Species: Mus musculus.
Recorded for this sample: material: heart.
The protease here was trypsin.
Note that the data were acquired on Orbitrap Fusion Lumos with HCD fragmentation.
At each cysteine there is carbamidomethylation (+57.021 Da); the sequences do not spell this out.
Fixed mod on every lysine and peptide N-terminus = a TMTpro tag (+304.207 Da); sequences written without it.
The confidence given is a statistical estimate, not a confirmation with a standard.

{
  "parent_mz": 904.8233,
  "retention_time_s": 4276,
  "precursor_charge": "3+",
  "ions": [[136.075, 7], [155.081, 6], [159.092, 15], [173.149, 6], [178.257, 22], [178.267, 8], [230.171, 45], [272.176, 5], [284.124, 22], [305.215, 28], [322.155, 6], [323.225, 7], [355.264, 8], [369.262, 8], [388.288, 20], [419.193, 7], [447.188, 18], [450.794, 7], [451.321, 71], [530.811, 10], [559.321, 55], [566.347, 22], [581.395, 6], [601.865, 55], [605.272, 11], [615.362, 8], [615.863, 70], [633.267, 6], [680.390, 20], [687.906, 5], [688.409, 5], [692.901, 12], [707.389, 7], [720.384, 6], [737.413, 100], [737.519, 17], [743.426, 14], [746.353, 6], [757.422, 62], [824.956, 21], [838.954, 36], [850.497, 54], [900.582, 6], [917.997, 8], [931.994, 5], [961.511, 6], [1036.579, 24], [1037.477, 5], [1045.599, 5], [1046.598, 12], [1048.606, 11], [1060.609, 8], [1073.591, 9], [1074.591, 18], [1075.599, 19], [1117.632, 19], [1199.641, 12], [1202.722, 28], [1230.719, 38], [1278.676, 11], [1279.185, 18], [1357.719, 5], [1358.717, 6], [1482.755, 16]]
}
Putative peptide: KYCGLPGEYWLGNDK
Est. probability: 0.90
PTMs: only the fixed ones; Elemental formula: C106[13C]21H193N23[15N]6O33S; Backbone bonds with an ion: 13 of 14; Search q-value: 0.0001; Source protein: Fibrinogen beta chain (Fgb, Q8K0E8); Order taken from the database: P6-G7
What each peak is: immonium Y = 136.075 | internal-PG = 155.081 | immonium W = 159.092 | internal-PGE = 284.124 | tag ion = 305.215 | b1++ = 369.262 | internal-PGEY = 447.188 | b2++ = 450.794 | y1 = 451.321 | b3++ = 530.811 | b4++ = 559.321 | y2 = 566.347 | b5++ = 615.863 | internal-PGEYW = 633.267 | y3 = 680.390 | b7++ = 692.901 | y4-NH3 = 720.384 | y4 = 737.413 | b1 = 737.519 | internal-PGEYWL = 746.353 | b8++ = 757.422 | b9++ = 838.954 | y5 = 850.497 | b2 = 900.582 | b10++ = 931.994 | y6 = 1036.579 | b3 = 1060.609 | b4 = 1117.632 | y7 = 1199.641 | a5 = 1202.722 | b5 = 1230.719 | y10 = 1482.755